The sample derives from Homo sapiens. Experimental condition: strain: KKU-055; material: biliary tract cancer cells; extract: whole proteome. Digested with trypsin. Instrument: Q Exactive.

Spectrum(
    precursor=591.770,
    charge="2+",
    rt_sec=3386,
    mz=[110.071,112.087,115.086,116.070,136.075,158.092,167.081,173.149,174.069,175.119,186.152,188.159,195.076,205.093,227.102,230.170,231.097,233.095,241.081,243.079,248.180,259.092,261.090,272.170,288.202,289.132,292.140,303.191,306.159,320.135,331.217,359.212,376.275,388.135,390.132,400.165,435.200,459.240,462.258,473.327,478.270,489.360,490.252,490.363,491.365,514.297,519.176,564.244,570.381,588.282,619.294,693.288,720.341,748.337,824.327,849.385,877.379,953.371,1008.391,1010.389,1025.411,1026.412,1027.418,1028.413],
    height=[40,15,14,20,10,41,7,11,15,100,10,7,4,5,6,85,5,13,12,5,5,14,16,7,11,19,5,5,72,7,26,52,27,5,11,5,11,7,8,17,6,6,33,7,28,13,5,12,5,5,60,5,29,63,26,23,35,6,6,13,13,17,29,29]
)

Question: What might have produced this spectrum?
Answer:
1. (+229.16)-EMEEQ(+0.98)MR (prob. 0.99)

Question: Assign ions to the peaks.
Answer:
112.087	imm R-NH3
158.092	y1-NH3
175.119	y1
230.170	cleaved tag
231.097	internal EE-CO
233.095	internal ME-CO
241.081	internal EE-H2O
243.079	internal ME-H2O
259.092	internal EE
261.090	internal ME
289.132	y2-NH3
306.159	y2
331.217	a1
359.212	b1
388.135	internal EEQ(+0.98)
390.132	internal MEE
435.200	y3
462.258	a2
490.252	b2
519.176	internal MEEQ(+0.98)
564.244	y4
619.294	b3
693.288	y5
720.341	a4
748.337	b4
824.327	y6
849.385	a5
877.379	b5

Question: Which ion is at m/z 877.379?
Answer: At m/z 877.379: b5, corresponding to the first 5 residues (EMEEQ), charge 1+.